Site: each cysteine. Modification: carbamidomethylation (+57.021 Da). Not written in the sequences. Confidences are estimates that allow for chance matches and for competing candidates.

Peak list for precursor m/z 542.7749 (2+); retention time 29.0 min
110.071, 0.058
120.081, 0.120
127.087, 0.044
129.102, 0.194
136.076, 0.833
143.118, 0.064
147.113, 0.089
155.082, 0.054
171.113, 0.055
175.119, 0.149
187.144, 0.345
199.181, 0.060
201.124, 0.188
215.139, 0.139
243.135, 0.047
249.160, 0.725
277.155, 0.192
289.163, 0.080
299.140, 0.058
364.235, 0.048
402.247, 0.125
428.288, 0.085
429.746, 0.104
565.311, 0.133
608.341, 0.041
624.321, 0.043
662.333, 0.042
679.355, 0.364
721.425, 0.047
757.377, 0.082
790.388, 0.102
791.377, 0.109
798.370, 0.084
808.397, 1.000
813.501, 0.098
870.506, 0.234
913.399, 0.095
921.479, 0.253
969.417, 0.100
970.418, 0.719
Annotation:
175.119	y1
289.163	y2
402.247	y3
565.311	y4
679.355	y5
808.397	y6
921.479	y7
277.155	b2
662.333	y5-NH3
790.388	y6-H2O
791.377	y6-NH3
249.160	a2
215.139	int. LE-CO
243.135	int. LE
136.076	immonium Y
Putative peptide: YLENYLNR
How sure: 99%
Lower-ranked matches: nothing close
Mods: none | Molecular formula: C49H73N13O15 | Calculated mass: 1083.5349 Da | Share of listed intensity explained: 58% | Backbone bonds with an ion: 7 of 7 | Stretches of unproven order: none

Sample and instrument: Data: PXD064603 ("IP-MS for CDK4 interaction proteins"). The sample analysed here came from Homo sapiens. The sample: strain: HEK-293T; material: cells; genotype: Flag empty vector; treatment: anti-Flag immunoprecipitation; time: 48 h after transfection; extract: Flag M2-agarose pull-down, SDS-PAGE. Digestion was done with trypsin. Setup: Orbitrap Fusion Lumos, HCD.